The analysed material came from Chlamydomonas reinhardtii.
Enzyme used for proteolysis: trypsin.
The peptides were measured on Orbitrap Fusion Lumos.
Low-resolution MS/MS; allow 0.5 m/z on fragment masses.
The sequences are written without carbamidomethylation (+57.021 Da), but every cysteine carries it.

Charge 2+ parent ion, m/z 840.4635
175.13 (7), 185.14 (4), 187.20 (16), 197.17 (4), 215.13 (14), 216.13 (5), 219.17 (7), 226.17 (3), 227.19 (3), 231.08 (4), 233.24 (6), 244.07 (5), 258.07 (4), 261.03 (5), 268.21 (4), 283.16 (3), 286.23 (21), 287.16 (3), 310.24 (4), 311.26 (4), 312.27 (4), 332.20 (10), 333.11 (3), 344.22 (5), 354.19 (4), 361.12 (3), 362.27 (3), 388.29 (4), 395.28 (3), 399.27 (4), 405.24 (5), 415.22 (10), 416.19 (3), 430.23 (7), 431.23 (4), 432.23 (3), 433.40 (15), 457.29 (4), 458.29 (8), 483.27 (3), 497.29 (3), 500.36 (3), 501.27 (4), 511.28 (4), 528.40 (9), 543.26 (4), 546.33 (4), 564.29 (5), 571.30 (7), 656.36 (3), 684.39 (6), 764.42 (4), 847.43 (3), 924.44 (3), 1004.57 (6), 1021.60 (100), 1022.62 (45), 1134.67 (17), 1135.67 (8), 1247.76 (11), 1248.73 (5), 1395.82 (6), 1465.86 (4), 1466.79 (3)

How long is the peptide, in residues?
14 residues in total.

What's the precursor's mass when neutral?
The calculation (m/z − 1.00728) × 2 returns 1678.912 Da.

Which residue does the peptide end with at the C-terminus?
Residue: arginine (R).

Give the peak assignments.
175.13: y1
564.29: y4
764.42: y6
924.44: y7
1021.60: y8
511.28: y8(2+)
1134.67: y9
1247.76: y10
1465.86: y12
215.13: b2
286.23: b3
433.40: b4
1004.57: y8-NH3
197.17: b2-H2O
268.21: b3-H2O
415.22: b4-H2O
528.40: b5-H2O
187.20: a2
405.24: a4
416.19: b4-H2O iso1
1022.62: y8 iso1
1135.67: y9 iso1
1248.73: y10 iso1
1466.79: y12 iso1

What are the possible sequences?
TLAFLIPCAELLYR
Reliability: firm
Alternative assignments: n/a

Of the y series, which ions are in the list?
y1, y4, y6, y7, y8, y9, y10 and y12.

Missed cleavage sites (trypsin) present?
Zero missed sites.

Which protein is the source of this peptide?
ATP-dependent RNA helicase (CHLRE_07g314900v5, A0A2K3DIM4), residues 285 to 298.